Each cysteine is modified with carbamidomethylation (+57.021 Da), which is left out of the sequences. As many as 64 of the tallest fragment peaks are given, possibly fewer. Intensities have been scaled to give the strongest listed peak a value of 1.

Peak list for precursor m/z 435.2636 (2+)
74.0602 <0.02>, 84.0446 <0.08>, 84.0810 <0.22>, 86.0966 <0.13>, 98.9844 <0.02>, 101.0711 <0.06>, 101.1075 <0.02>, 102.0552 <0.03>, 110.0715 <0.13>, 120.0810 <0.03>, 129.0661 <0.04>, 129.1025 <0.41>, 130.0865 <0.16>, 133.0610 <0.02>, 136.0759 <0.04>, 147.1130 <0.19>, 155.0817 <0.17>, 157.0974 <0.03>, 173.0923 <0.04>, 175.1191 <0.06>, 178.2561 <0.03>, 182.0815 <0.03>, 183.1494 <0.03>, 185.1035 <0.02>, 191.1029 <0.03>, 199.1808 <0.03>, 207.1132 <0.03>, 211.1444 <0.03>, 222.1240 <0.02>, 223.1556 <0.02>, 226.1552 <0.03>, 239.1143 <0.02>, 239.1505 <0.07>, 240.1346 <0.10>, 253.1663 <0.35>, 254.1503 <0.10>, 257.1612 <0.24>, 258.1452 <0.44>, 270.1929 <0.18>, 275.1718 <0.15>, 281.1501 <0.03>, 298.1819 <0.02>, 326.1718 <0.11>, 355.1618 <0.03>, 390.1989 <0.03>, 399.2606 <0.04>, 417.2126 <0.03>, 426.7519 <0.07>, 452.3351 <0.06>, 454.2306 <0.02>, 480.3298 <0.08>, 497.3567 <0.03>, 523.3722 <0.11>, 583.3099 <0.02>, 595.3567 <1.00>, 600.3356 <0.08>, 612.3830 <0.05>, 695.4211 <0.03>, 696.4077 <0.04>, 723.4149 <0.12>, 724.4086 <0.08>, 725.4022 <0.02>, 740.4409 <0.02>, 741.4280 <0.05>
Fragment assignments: 84.0446 is immonium Q-NH3, 84.0810 is immonium K-NH3, 86.0966 is immonium L/I, 101.0711 is immonium Q, 101.1075 is immonium K, 129.1025 is y1-H2O+, 130.0865 is y1-NH3+, 147.1130 is y1+, 183.1494 is internal PL-CO, 211.1444 is internal PL, 253.1663 is b2-NH3+, 257.1612 is y2-H2O+, 258.1452 is y2-NH3+, 270.1929 is b2+, 275.1718 is y2+, 298.1819 is b5++, 326.1718 is internal PLD, 390.1989 is y3+, 426.7519 is parent-NH3++, 452.3351 is a4+, 454.2306 is internal PLDQ, 480.3298 is b4+, 583.3099 is y5-NH3+, 595.3567 is b5+, 600.3356 is y5+, 695.4211 is a6+, 723.4149 is b6+
Plausible peptides:
1. LRPLDQK (90%)
Formula: C38H68N12O11
Intensity explained: 72%
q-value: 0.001
Source protein: Neuroguidin (NGDN, Q8NEJ9)
Residues whose order the peaks leave open: L1-R2, P3-L4

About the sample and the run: Derived from Homo sapiens. Recorded for this sample: material: cell lysate affinity pull-down; extract: anti-HA pull-down. Digestion protease: trypsin. Run on Orbitrap Fusion Lumos, fragmented with HCD.